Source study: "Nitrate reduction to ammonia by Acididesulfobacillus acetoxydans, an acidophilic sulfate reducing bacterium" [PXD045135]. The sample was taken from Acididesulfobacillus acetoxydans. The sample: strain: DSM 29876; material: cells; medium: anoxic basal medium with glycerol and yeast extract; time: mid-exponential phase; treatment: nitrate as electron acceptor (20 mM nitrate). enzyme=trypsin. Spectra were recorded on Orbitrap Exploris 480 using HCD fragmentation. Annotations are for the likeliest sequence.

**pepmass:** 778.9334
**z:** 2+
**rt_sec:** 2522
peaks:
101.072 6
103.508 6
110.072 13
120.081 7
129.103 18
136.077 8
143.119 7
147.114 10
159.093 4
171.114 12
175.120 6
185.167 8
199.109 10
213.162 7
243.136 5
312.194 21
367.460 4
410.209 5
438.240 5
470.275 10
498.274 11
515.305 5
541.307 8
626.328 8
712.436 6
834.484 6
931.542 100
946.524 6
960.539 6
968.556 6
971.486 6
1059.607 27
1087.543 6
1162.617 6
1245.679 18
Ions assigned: y(1) = 175.120; y(8) = 834.484; y(9) = 931.542; y(10) = 1059.607; y(11) = 1245.679; b(2) = 199.109; b(3) = 312.194; b(4) = 498.274; b(5) = 626.328; a(2) = 171.114; a(4) = 470.275; immonium Q = 101.072; immonium F = 120.081; immonium W = 159.093
Possible sequences: {"TPLWQPGTLLAGFR": 0.90}
PTMs: none
Formula: C74H113N19O18
Mass error: +0.7 ppm
Explained intensity: 62%
Cleavages seen: 6 of 13
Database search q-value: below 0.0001